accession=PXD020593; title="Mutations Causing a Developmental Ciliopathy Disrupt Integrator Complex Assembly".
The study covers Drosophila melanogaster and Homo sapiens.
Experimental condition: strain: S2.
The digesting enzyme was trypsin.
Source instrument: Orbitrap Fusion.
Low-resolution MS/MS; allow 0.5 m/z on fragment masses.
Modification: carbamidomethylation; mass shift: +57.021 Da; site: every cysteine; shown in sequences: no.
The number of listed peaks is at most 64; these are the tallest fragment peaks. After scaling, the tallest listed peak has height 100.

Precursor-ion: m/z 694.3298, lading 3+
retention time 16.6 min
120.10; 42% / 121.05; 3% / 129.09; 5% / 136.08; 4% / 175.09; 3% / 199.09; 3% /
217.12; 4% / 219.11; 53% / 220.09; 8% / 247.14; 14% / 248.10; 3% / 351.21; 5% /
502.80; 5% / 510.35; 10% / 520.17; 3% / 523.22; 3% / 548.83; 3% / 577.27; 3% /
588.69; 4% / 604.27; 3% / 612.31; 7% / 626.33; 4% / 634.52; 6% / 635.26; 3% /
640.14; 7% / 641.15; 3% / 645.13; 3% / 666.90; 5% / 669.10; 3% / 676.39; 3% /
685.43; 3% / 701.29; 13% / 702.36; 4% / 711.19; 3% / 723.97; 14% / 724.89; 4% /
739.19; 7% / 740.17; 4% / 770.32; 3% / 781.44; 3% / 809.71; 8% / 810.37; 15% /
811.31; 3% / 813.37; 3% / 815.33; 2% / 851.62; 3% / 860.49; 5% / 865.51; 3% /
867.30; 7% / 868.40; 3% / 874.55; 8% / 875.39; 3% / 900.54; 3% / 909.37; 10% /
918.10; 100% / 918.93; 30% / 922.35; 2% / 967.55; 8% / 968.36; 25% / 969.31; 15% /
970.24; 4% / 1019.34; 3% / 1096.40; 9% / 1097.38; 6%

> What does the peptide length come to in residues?
Its length is 19 residues.

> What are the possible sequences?
1. FVSEGDGGHVKPTTFTMRD	0.99

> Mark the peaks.
immonium F 120.10
a2 219.11
b2 247.14
b5 520.17
b6 635.26
y11++ 666.90
y5 669.10
y13++ 723.97
y6 770.32
y14++ 781.44
y15++ 810.37
y16++ 874.55
y17-NH3++ or y17-H2O++ 909.37
y17++ 918.10
y8 968.36
y8 M+1 969.31
y9 1096.40
y9 M+1 1097.38

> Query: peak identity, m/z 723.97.
What appears at m/z 723.97 is y13++, namely the last 13 residues (GGHVKPTTFTMRD), charge 2+.